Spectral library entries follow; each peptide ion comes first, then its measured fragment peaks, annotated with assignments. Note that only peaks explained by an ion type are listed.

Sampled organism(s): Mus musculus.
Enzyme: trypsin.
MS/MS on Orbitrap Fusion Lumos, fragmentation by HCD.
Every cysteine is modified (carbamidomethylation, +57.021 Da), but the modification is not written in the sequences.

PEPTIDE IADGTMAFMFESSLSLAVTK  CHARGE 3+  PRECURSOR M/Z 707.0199
120.080 999 imm. F
129.102 118 y1-H2O
147.112 195 y1
157.133 142 a2
185.128 144 b2
201.124 101 y4-NH3^2+
248.161 225 y2
347.233 135 y3
418.274 140 y4
618.380 454 y6
642.302 107 b7-H2O
731.470 219 y7
807.369 163 b8
818.504 126 y8
905.538 504 y9
1034.554 329 y10
1181.654 133 y11
1182.648 139 y11 iso1
ID confidence: 99%